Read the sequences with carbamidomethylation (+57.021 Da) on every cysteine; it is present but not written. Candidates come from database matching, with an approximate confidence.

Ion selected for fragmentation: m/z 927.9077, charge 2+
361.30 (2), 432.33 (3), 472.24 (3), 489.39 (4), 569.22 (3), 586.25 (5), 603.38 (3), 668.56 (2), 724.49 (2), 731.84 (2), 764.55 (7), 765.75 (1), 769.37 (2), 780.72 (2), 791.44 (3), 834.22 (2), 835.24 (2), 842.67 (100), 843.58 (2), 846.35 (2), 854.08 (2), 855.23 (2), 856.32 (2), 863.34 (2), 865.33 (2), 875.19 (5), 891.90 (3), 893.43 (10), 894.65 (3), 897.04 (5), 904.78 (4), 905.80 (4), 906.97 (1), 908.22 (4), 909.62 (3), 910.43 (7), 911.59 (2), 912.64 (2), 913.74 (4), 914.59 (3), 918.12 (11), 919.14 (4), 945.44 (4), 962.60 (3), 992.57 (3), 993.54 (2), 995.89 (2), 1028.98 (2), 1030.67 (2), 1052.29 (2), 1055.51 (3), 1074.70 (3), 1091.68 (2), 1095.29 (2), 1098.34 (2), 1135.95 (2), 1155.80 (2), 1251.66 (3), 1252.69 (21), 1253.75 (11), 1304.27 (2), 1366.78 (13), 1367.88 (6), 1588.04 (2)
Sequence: GNPGYNPYVECQDSVR
Conf.: 0.99
Also possible: none found
Molecular formula: C78H115N23O28S | Theoretical neutral mass: 1853.8003 Da | Protein's organism: Mus musculus
Annotation: 472.24 -> b5-NH3, 489.39 -> b5, 603.38 -> b6, 764.55 -> y6, 765.75 -> y6 13C, 842.67 -> y14^2, 893.43 -> y7, 962.60 -> b9, 992.57 -> y8, 993.54 -> y8 13C, 1074.70 -> b10-NH3, 1251.66 -> b11, 1252.69 -> y10, 1253.75 -> y10 13C, 1366.78 -> y11, 1367.88 -> y11 13C

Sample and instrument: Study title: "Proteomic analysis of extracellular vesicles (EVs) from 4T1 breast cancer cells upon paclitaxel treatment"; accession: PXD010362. The sample is from Mus musculus. Tandem mass spectra were obtained on LTQ Orbitrap Elite. The fragment scans are low resolution (about ±0.5 m/z).